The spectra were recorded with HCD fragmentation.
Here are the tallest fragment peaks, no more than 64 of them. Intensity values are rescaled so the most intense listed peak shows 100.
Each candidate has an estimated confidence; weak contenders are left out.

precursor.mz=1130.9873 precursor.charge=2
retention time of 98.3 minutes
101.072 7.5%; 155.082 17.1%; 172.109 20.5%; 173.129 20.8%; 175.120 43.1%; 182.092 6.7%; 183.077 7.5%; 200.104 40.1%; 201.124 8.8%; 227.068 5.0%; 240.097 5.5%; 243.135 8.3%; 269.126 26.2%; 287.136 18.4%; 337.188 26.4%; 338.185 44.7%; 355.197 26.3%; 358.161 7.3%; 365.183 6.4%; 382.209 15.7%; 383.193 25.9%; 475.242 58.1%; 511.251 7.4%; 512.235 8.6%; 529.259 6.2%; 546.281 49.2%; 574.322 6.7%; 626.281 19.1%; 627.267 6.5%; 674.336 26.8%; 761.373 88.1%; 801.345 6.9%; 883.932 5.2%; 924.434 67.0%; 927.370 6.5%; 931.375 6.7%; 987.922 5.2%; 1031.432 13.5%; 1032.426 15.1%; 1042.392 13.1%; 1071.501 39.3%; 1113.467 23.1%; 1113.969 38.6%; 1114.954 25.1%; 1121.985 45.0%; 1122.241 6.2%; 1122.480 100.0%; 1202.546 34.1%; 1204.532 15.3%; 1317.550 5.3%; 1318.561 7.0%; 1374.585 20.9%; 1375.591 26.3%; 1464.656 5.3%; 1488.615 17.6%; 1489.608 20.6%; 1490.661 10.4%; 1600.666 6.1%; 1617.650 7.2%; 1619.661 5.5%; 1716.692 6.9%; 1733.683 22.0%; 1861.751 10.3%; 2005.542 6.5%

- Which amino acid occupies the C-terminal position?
  Arginine, R.

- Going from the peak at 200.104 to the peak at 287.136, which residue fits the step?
  Subtraction gives 87.032, which matches the residue mass of serine (S) (87.032).

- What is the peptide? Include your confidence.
  QASLEDENGDMFYSQAHYR
Est. probability: 0.99

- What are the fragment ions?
  1122.480: p-NH3 2+, 761.373: y6, 924.434: y7, 475.242: y3, 546.281: y4, 1121.985: p-H2O 2+, 338.185: y2, 175.120: y1, 200.104: b2, 1071.501: y8, 1202.546: y9, 674.336: y5, 1375.591: y11 isotope, 269.126: b3-H2O, 383.193: b4-NH3, 1374.585: y11, 173.129: int. SL-CO, 1489.608: y12 isotope, 172.109: a2, 626.281: b6-H2O, 287.136: b3, 1488.615: y12, 382.209: b4-H2O, 1031.432: y17 2+, 1042.392: b10-NH3, 1861.751: y15, 201.124: int. SL, 512.235: b5-NH3, 243.135: int. LE, 183.077: b2-NH3, 101.072: a1, 511.251: b5-H2O, 358.161: int. LED, 1617.650: y13, 1318.561: y10 isotope, 182.092: b2-H2O, 931.375: y15 2+, 927.370: b9-NH3, 627.267: b6-NH3, 529.259: b5, 1600.666: y13-NH3, 1317.550: y10, 987.922: y16 2+

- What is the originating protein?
  Bile acid-CoA:amino acid N-acyltransferase (BAAT, Q14032), residues 33 to 51.

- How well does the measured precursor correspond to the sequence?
  theoretical_mz=1130.9818; error=+4.8 ppm.

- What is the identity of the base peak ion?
  At m/z 1122.480 the ion is p-NH3 2+, which denotes the whole peptide after loss of ammonia.

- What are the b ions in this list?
  b2, b3 and b5.